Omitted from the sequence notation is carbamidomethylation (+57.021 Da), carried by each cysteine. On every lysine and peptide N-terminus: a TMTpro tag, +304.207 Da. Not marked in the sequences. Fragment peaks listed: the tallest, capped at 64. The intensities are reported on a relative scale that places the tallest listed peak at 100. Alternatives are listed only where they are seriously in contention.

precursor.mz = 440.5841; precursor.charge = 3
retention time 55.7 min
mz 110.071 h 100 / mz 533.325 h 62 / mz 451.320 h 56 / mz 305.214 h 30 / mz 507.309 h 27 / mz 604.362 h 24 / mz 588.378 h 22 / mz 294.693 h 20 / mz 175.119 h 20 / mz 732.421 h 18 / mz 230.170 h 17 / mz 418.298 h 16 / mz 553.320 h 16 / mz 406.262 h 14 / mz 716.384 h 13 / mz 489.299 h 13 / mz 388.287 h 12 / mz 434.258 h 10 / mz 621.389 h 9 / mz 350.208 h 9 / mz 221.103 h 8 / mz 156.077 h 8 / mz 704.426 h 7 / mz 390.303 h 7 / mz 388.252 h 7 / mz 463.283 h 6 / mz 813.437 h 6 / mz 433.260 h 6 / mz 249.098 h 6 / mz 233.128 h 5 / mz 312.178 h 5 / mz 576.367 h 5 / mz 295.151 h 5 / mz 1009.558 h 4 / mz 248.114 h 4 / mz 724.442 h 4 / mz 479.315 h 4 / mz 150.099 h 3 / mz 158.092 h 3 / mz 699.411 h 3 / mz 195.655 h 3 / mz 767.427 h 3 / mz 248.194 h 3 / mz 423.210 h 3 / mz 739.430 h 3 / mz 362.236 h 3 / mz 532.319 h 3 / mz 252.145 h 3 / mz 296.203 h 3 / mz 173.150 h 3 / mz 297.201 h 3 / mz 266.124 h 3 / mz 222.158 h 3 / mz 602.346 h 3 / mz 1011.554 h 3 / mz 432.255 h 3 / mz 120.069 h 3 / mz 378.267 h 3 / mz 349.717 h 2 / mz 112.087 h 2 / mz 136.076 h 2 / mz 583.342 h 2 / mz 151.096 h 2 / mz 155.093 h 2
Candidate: TTPYLQHR, 0.99
Backbone bonds with an ion: 6 of 7; Measured neutral mass: 1318.730 Da; Order not shown by the fragments: L5-Q6
Identified fragments: 110.071 (imm(H)), 305.214 (intact tag), 507.309 (b2), 604.362 (b3), 175.119 (y1), 553.320 (y4), 406.262 (b1), 716.384 (y5), 489.299 (b2-18), 813.437 (y6), 312.178 (y2), 576.367 (a3), 295.151 (y2-17), 479.315 (a2), 158.092 (y1-17), 767.427 (b4), 423.210 (y3-17), 739.430 (a4), 378.267 (a1), 112.087 (imm(R-17)), 136.076 (imm(Y))

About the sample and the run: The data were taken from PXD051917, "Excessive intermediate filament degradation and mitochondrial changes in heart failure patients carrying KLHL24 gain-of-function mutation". Species sampled: Homo sapiens. Proteins were cut into peptides with trypsin. Spectra were recorded on Orbitrap Exploris 480 using HCD fragmentation.